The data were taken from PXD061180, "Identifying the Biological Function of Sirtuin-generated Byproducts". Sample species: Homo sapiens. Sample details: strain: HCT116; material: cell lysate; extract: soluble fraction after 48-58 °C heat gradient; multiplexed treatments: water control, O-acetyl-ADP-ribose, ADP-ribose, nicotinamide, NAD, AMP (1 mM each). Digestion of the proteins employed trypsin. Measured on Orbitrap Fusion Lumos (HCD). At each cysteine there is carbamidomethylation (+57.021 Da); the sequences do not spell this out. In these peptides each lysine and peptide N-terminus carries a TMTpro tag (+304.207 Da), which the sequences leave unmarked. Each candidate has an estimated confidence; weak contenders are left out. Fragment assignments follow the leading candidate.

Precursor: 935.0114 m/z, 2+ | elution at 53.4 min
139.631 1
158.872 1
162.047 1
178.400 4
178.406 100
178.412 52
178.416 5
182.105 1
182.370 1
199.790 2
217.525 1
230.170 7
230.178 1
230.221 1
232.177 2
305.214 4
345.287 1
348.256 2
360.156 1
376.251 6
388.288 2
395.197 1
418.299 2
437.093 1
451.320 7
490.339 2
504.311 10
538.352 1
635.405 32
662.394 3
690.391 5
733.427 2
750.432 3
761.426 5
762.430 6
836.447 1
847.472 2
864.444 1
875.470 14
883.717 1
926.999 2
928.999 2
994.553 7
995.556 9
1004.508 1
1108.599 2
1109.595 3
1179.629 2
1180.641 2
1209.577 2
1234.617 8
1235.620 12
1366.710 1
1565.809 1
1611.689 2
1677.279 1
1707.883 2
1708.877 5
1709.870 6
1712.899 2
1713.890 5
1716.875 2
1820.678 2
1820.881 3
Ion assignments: 451.320 -> y1+ | 538.352 -> y2+ | 635.405 -> y3+ | 750.432 -> y4+ | 994.553 -> y6+ | 1108.599 -> y7+ | 1179.629 -> y8+ | 376.251 -> b1+ | 504.311 -> b2+ | 690.391 -> b3+ | 761.426 -> b4+ | 875.470 -> b5+ | 1234.617 -> b8+ | 348.256 -> a1+ | 662.394 -> a3+ | 733.427 -> a4+ | 847.472 -> a5+ | 360.156 -> internal-PFD | 305.214 -> cleaved tag | 1180.641 -> y8+ isotope | 1235.620 -> b8+ isotope
Candidate: AQWANPFDPSK
Probability: 99%
Other contenders: n/a
Modified residues: only the fixed ones; Elemental formula: C74[13C]14H131N17[15N]4O23; Calculated mass: 1868.0078 Da; Error: +0.3 ppm; Share of listed intensity explained: 34%; Bonds covered: 9 of 10; Organism: Homo sapiens